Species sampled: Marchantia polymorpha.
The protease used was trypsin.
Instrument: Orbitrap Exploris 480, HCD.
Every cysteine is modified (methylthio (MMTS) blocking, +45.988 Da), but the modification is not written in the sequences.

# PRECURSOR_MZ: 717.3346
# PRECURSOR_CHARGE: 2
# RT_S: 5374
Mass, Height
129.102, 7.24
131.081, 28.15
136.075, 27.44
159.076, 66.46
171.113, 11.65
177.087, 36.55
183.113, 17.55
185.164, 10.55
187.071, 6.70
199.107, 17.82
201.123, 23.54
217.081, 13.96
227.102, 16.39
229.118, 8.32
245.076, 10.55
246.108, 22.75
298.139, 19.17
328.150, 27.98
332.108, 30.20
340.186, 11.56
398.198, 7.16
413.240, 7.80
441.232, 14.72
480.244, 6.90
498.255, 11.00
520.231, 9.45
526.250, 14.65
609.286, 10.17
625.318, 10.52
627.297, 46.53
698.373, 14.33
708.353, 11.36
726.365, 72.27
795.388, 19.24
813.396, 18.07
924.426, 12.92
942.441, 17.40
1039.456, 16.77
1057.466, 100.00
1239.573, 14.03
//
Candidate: TPELGEVSEDLSAS, probability 99%
PTMs: none; Molecular formula: C59H96N14O27; Theoretical neutral mass: 1432.6569 Da; Precursor error: -1.6 ppm; Matched intensity: 87%; Backbone bonds with an ion: 10 of 13; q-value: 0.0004; From protein: C2H2-type domain-containing protein (AXG93_2294s1380, A0A176WEI8); Position in protein: 533-546; Protein's organism: Marchantia polymorpha; Precursor neutral mass: 1432.655 Da; Order not shown by the fragments: T1-P2, L11-S12, A13-S14
Ion assignments: 159.076 (y(2)-H2O), 171.113 (a(2)), 177.087 (y(2)), 183.113 (int LS-H2O), 187.071 (int GE), 199.107 (b(2)), 201.123 (int LS), 217.081 (int SE), 227.102 (int PE), 229.118 (int EV), 245.076 (int ED), 246.108 (y(3)-H2O), 328.150 (b(3)), 332.108 (int SED), 340.186 (int PEL), 413.240 (a(4)), 441.232 (b(4)), 480.244 (b(5)-H2O), 498.255 (b(5)), 526.250 (int PELGE), 609.286 (b(6)-H2O), 625.318 (int PELGEV), 627.297 (b(6)), 698.373 (a(7)), 708.353 (b(7)-H2O), 726.365 (b(7)), 795.388 (b(8)-H2O), 813.396 (b(8)), 924.426 (b(9)-H2O), 942.441 (b(9)), 1039.456 (b(10)-H2O), 1057.466 (b(10)), 1239.573 (b(12)-H2O)